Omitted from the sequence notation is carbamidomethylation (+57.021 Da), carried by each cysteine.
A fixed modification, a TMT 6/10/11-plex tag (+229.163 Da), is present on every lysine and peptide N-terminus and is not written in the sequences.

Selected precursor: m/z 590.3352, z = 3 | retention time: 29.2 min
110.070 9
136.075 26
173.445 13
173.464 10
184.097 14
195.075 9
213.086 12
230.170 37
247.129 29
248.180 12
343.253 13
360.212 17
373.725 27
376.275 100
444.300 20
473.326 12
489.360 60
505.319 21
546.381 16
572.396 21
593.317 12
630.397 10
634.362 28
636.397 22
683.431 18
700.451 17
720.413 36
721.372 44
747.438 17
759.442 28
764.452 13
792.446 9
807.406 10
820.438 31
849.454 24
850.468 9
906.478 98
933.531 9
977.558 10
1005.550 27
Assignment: LTFEEGVQM(ox)LK (prob. 0.99)
PTMs: oxidation on M9; Error: -0.5 ppm; Share of listed intensity explained: 51%; Bond coverage: 9 of 10; Neutral mass: 1767.984 Da; Order not shown by the fragments: F3-E4
Matched peaks: 376.275 (y(1)); 489.360 (y(2)); 636.397 (y(3)); 764.452 (y(4)); 343.253 (b(1)); 444.300 (b(2)); 720.413 (b(4)); 849.454 (b(5)); 906.478 (b(6)); 1005.550 (b(7)); 572.396 (y(3)-CH4SO); 700.451 (y(4)-CH4SO); 230.170 (tag ion)

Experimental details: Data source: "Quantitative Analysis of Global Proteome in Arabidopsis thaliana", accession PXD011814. The sample originates from Arabidopsis thaliana. Recorded for this sample: material: seedling. The proteins were cleaved with trypsin. Run on Q Exactive, fragmented with HCD.